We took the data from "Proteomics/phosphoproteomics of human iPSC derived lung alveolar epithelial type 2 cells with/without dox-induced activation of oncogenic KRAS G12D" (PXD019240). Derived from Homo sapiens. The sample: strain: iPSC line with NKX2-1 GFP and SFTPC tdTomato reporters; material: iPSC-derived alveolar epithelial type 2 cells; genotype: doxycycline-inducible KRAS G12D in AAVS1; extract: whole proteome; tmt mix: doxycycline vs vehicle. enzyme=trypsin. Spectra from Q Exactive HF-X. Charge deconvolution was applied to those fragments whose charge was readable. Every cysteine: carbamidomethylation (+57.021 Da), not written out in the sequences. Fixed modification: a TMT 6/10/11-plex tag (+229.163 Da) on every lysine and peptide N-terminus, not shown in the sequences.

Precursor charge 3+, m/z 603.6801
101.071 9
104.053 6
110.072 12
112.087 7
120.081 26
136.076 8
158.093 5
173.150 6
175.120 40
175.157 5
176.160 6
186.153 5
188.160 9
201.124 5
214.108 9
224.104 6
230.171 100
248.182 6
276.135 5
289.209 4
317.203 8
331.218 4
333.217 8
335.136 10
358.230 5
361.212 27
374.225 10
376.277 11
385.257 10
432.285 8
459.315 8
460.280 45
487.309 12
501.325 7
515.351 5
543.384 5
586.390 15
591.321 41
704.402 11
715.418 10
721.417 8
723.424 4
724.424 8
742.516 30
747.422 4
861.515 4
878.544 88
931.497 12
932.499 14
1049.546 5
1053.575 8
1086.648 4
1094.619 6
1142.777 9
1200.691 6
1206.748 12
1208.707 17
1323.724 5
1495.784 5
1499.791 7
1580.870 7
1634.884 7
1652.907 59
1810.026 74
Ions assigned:
- y1, 175.120
- y5, 878.544
- y7, 1094.619
- b1, 317.203
- b2, 374.225
- b3, 487.309
- b5, 715.418
- b7, 931.497
- y1-NH3, 158.093
- y2-NH3, 515.351
- y3-NH3, 586.390
- y5-NH3, 861.515
- a1, 289.209
- a3, 459.315
- imm Q, 101.071
- imm R-NH3, 112.087
- imm F, 120.081
- cleaved tag, 230.171
- b7 13C, 932.499
Proposed sequence: SGIDITDFQAKR (prob. 99%)
PTMs: only the fixed ones
Elemental formula: C74[13C]8H135N19[15N]2O24
Precursor mass error: -0.7 ppm
Intensity explained: 41%
Backbone bonds with an ion: 6 of 11
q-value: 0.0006
Taxon: Homo sapiens